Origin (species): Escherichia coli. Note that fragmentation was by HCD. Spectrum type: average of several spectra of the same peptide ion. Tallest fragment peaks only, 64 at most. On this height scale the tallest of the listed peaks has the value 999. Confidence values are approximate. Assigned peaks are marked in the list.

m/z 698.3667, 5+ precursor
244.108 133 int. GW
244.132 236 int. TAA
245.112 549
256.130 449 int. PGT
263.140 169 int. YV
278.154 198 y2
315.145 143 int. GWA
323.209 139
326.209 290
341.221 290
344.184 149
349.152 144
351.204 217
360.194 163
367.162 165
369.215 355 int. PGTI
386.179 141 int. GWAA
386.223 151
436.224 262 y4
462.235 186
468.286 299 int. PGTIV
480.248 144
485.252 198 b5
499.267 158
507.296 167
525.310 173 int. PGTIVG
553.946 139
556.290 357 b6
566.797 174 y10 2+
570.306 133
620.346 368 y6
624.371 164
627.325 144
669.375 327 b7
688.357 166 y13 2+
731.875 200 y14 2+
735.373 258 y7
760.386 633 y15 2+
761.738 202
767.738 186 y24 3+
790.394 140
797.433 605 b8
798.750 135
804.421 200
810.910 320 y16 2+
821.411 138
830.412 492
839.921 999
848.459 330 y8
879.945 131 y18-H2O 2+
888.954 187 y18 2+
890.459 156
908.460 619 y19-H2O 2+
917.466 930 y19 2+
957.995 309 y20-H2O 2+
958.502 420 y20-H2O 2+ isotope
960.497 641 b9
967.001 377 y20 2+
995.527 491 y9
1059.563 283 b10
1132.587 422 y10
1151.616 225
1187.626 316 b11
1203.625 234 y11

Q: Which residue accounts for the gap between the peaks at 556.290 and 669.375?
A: The spacing comes out at 113.085. That corresponds to leucine or isoleucine (L/I), residue mass 113.084.

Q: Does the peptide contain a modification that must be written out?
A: No, nothing to report.

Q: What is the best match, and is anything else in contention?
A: AVGWAALQYVQPGTIVGVGTGSTAAHFIDALGTMK (prob. 99%)

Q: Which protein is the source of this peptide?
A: Ribose-5-phosphate isomerase A (rpiA, P0A7Z0), residues 9 to 43.

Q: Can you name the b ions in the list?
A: b5, b6, b7, b8, b9, b10 and b11.